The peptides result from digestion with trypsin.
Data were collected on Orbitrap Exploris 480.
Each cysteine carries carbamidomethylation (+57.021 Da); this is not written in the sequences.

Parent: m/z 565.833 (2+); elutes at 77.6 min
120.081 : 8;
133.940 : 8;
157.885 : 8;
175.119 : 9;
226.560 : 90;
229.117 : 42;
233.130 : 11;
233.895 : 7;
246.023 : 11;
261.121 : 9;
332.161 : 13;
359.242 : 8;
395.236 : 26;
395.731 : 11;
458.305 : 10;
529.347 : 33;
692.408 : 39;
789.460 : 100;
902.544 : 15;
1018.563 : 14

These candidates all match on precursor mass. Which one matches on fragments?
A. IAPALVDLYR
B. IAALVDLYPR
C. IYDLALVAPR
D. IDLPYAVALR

Answer: D

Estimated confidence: very strong
What each peak is: y(1)+ at 175.12, b(2)+ at 229.12, internal-PY-CO at 233.13, internal-PY at 261.12, internal-PYA at 332.16, y(3)+ at 359.24, y(7)++ at 395.24, y(4)+ at 458.31, y(5)+ at 529.35, y(6)+ at 692.41, y(7)+ at 789.46, y(8)+ at 902.54